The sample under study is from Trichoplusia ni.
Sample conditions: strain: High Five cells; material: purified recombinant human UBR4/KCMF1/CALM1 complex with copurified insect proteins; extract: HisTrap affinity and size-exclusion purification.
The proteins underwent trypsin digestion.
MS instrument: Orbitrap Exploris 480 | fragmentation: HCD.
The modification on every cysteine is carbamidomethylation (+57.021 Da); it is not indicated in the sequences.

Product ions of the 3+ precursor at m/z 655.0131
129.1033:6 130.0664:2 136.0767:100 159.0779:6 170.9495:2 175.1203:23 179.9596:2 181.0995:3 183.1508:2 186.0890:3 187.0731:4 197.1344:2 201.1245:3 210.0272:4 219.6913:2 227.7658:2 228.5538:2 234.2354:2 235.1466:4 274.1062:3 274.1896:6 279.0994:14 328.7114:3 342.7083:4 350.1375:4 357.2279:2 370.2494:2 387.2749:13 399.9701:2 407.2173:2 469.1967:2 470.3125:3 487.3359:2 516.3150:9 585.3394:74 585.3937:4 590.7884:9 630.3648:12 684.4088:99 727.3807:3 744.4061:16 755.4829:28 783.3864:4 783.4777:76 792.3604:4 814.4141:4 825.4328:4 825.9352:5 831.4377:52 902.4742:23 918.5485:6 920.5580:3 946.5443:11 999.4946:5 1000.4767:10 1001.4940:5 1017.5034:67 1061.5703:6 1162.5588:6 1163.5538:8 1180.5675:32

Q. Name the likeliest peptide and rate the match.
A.
1. SRIIDVVYN(deam)ASNNELVR: 99%

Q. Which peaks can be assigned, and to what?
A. [(175.1203, "y1"), (274.1896, "y2"), (387.2749, "y3"), (516.3150, "y4"), (630.3648, "y5"), (744.4061, "y6"), (831.4377, "y7"), (902.4742, "y8"), (1017.5034, "y9"), (1180.5675, "y10"), (590.7884, "y10++"), (357.2279, "b3"), (470.3125, "b4"), (585.3394, "b5"), (684.4088, "b6"), (342.7083, "b6++"), (783.4777, "b7"), (946.5443, "b8"), (1061.5703, "b9"), (370.2494, "y3-NH3"), (727.3807, "y6-NH3"), (814.4141, "y7-NH3"), (407.2173, "y7-H2O++"), (999.4946, "y9-H2O"), (1000.4767, "y9-NH3"), (1162.5588, "y10-H2O"), (755.4829, "a7"), (918.5485, "a8"), (159.0779, "internal AS"), (187.0731, "internal N(deam)A"), (274.1062, "internal N(deam)AS"), (279.0994, "internal YN(deam)"), (350.1375, "internal YN(deam)A"), (136.0767, "imm. Y"), (1163.5538, "y10-H2O isotope")]

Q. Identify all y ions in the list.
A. y1, y2, y3, y4, y5, y6, y7, y8, y9 and y10.

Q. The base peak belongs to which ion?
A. m/z 136.0767: imm. Y, the immonium ion of tyrosine.

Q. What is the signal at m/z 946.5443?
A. That peak, m/z 946.5443, is b8: the first 8 residues (SRIIDVVY), charge 1+.

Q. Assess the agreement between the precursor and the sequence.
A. That is an error of +0.2 ppm, since the calculated m/z is 655.0130.